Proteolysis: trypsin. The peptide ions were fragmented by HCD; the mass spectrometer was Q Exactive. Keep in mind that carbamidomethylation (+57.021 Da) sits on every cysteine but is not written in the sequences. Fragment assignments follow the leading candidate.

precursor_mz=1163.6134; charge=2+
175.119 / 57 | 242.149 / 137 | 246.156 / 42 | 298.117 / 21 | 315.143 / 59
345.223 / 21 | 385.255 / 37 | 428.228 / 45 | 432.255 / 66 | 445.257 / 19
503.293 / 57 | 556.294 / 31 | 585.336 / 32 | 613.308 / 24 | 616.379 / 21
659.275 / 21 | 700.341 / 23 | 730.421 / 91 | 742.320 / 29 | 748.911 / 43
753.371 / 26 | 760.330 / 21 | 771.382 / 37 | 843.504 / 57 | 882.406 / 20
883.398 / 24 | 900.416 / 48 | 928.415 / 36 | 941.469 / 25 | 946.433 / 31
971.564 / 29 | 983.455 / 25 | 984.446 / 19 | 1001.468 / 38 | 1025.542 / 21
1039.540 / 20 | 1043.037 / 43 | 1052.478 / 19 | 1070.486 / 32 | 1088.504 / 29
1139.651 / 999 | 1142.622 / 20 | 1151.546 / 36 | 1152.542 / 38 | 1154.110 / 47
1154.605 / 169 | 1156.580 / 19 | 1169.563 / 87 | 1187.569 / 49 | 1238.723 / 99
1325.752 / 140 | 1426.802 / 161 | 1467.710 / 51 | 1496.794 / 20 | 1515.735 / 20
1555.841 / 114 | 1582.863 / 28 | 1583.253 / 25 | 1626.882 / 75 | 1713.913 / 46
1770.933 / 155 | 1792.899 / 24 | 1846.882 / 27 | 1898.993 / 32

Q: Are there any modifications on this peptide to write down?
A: No, none.

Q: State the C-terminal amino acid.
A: Arginine [R].

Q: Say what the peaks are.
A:
y1+ 175.12
y2+ 246.16
y3+ 345.22
y4+ 432.26
y5+ 503.29
y6+ 616.38
y7+ 730.42
y8+ 843.50
y9+ 971.56
y11+ 1139.65
y12+ 1238.72
y13+ 1325.75
y14+ 1426.80
y15+ 1555.84
y16+ 1626.88
y17+ 1713.91
y18+ 1770.93
y19+ 1898.99
y20++ 1043.04
b2+ 242.15
b3+ 428.23
b5+ 613.31
b6+ 700.34
b7+ 771.38
b8+ 900.42
b9+ 1001.47
b10+ 1088.50
b11+ 1187.57
b7-H2O+ 753.37
b8-H2O+ 882.41
b8-NH3+ 883.40
b9-H2O+ 983.46
b9-NH3+ 984.45
b10-H2O+ 1070.49
b11-H2O+ 1169.56
parent-H2O++ 1154.61
QW internal 315.14

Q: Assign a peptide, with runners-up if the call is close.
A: LQWQGSAETSVPAQINLASVAR
Probability: 0.99
Competing matches: none in contention

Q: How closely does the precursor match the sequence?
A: The calculated value is m/z 1163.6111, and the resulting error is +2.0 ppm.